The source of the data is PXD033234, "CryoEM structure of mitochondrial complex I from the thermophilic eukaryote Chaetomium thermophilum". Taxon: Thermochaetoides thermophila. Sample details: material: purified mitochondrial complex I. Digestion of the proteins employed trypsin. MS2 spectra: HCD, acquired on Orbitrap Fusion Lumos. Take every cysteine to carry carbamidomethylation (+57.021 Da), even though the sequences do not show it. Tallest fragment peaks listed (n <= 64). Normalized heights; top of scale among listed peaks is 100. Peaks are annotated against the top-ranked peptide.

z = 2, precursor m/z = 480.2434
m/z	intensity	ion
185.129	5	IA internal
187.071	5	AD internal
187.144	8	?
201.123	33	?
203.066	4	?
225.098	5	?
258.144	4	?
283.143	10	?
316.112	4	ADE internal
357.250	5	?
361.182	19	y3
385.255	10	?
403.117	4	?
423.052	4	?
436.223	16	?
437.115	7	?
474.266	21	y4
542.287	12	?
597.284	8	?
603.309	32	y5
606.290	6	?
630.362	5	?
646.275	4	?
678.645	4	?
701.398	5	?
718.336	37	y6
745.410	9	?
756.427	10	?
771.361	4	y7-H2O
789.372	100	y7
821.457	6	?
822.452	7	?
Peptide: GIADELADR
ID confidence: firm
Chemical formula: C39H66N12O16
Calculated mass: 958.4720 Da
Precursor error: +0.3 ppm
Bond coverage: 5 of 8
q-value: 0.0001
From protein: Uncharacterized protein (CTHT_0054260, G0SBP0)
Residues: 1516-1524
Protein's organism: Chaetomium thermophilum
Neutral mass: 958.472 Da
Order not fixed by the main ion series: G1-I2, A7-R9